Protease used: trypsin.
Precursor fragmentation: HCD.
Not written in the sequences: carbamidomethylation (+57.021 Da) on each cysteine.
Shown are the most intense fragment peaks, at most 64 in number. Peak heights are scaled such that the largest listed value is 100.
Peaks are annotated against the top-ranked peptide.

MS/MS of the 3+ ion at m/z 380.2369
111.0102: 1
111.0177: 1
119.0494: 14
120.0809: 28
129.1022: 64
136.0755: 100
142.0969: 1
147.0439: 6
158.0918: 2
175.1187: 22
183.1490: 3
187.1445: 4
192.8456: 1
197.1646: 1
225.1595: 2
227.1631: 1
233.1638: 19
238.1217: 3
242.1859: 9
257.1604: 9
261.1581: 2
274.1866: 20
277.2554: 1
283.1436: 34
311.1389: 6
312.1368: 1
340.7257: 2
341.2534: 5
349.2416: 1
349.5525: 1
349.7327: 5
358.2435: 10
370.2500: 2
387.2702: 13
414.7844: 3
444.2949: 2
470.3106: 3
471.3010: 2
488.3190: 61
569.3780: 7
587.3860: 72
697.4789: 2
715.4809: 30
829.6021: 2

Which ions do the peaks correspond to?
175.1187 (y1), 274.1866 (y2), 387.2702 (y3), 488.3190 (y4), 587.3860 (y5), 715.4809 (y6), 358.2435 (y6^2+), 414.7844 (y7^2+), 311.1389 (b2), 158.0918 (y1-NH3), 257.1604 (y2-NH3), 470.3106 (y4-H2O), 569.3780 (y5-H2O), 349.2416 (y6-H2O^2+), 349.7327 (y6-NH3^2+), 283.1436 (a2), 233.1638 (internal FL-CO), 242.1859 (internal LK), 261.1581 (internal FL), 341.2534 (internal LKV), 120.0809 (immonium F), 136.0755 (immonium Y)

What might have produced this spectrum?
YFLKVTIVR
Match probability: 99%

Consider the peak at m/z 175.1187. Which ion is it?
The ion y1 gives the peak at m/z 175.1187; it corresponds to the last residue (R), charge 1+.